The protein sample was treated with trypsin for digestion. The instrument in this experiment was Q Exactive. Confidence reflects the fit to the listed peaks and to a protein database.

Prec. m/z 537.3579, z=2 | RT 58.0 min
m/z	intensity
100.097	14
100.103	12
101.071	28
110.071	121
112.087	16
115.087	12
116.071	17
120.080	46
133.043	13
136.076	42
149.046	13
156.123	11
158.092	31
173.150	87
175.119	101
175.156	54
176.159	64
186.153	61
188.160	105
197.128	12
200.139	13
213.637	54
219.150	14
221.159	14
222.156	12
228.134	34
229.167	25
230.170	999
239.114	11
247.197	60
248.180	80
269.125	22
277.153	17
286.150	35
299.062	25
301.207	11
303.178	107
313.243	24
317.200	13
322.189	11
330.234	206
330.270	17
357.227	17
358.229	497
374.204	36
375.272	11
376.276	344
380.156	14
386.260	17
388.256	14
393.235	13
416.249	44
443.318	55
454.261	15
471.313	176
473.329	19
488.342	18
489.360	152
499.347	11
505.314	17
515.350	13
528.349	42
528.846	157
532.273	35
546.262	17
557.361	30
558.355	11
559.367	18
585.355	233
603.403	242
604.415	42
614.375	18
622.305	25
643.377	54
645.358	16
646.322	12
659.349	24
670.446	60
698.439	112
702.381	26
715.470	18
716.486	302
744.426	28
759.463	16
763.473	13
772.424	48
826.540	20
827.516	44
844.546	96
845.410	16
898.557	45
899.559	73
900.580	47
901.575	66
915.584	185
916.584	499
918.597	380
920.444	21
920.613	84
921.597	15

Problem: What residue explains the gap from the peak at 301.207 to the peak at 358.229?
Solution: The residue mass of glycine (G) is 57.021, which matches the gap of 57.022.

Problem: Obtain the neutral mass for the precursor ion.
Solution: Take the m/z, subtract 1.00728, multiply what remains by 2, and you get 1072.701 Da.

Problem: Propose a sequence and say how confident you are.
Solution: [TMT6plex]-AGLGGLK[TMT6plex]
Confidence: probable

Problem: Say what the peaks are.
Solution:
  228.134 GLG internal
  230.170 whole tag
  301.207 b1+
  330.234 a2+
  358.229 b2+
  376.276 y1+
  443.318 a3+
  471.313 b3+
  489.360 y2+
  528.349 precursor-H2O++
  528.846 precursor-NH3++
  557.361 a5+
  585.355 b5+
  603.403 y4+
  670.446 a6+
  698.439 b6+
  716.486 y5+

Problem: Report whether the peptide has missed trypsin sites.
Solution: Missed sites: 0.

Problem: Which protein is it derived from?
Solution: Beta-1-syntrophin (SNTB1, A0A8C0MJ16), residues 462 to 468.

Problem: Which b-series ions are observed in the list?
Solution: b1, b2, b3, b5 and b6.

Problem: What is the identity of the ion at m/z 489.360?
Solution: m/z: 489.360 | Ion: y2+ | Description: the last 2 residues (LK), charge 1+